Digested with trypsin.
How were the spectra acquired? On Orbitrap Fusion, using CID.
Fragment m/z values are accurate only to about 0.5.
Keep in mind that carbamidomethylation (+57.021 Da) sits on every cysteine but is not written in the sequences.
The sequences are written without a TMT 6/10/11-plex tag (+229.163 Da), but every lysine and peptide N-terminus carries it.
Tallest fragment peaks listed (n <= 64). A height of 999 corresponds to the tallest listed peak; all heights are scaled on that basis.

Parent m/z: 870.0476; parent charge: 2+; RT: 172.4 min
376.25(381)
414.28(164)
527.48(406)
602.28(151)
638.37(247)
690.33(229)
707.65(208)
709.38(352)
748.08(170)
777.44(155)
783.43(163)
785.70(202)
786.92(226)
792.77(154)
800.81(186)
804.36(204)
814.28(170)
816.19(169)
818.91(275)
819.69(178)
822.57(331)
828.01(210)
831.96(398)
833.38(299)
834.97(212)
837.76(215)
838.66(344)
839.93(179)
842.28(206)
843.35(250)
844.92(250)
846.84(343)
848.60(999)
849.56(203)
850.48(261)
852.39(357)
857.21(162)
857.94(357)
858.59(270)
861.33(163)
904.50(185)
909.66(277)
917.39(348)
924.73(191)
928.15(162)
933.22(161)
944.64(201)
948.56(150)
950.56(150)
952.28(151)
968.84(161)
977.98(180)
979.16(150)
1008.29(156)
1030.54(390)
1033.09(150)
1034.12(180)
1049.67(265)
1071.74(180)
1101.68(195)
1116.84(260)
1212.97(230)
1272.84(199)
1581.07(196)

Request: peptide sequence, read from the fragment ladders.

Precursor at m/z 870.0476 and 2+, hence neutral mass 1738.081 Da.

Starting from water plus a proton (19.018), the y series reads from the C-terminus:
y1 376.25: +357.23 = K(+229.16)
y3 638.37: +262.12 = maybe D + F, or D + M(+15.99), or M + M, or V + Y; order not shown
y4 709.38: +71.01 = A
y5 822.57: +113.19 = L/I
y7 1049.67: +227.10 = maybe A + R, or L/I + N, or Q + V; order not shown
From the final y ion to the full peptide (MH+): 689.42 = an unresolved gap

b series, read from the N-terminus, starting from a proton (1.007):
b2 414.28: +413.27 = maybe A + L/I, or P + S, after taking off the terminal +229.16; order not shown
b3 527.48: +113.20 = L/I
b4 690.33: +162.85 = Y
b5 804.36: +114.03 = N
b6 917.39: +113.03 = L/I
b7 1030.54: +113.15 = L/I
b8 1101.68: +71.14 = A
Delta mass, final b ion to full peptide (MH+ minus water): 619.40 = an unresolved gap

These steps get as far as [413.27 Da]LYNLLA[262.12 Da]K, leaving the gaps open. L is written for L/I.

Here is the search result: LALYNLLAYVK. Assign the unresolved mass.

[+229.1629]-LA weighs 413.284, for the gap of 413.27.
YV weighs 262.132, for the gap of 262.12.
The whole peptide comes to 1738.080 Da, against 1738.081 measured.

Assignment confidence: near certain
Identified fragments: {"376.25": "y1", "638.37": "y3", "709.38": "y4", "822.57": "y5", "1049.67": "y7", "414.28": "b2", "527.48": "b3", "690.33": "b4", "804.36": "b5", "917.39": "b6", "1030.54": "b7", "1101.68": "b8", "861.33": "parent-H2O++"}